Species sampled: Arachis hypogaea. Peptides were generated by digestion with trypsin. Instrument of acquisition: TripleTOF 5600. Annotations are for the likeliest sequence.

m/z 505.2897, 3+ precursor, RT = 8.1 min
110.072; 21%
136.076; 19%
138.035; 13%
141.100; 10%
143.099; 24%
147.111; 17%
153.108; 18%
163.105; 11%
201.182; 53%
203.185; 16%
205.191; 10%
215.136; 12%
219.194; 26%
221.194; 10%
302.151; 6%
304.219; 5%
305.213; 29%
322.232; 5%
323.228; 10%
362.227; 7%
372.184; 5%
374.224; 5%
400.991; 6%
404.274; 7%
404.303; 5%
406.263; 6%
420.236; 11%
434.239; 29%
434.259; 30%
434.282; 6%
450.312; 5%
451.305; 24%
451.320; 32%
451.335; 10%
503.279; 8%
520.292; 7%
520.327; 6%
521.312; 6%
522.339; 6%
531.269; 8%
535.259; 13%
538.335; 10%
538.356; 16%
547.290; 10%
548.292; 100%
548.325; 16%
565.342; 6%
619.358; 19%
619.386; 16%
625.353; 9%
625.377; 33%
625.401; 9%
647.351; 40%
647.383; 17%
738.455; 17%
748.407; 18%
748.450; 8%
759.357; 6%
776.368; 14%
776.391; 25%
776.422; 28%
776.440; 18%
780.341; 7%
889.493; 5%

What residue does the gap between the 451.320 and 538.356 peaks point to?
A gap of 87.036 fits serine (S), residue mass 87.032.

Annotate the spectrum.
y1 (451.320) | y2 (538.356) | y3 (625.377) | y4 (738.455) | b1 (434.259) | b2 (548.292) | b4 (776.422) | b5 (889.493) | b2-17 (531.269) | a1 (406.263) | cleaved tag (305.213)

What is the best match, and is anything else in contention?
(itraq8)-ENVEISSK(itraq8) (99%)

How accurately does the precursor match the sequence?
The expected m/z is 505.2942, making the error -9.0 ppm.

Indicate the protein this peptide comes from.
Pectinesterase (Ahy_A05g025042, A0A445D7V0), residues 280 to 287.

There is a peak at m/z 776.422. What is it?
That's b4 at m/z 776.422, in other words the first 4 residues (ENVE), charge 1+.

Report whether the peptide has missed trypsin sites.
No missed cleavages.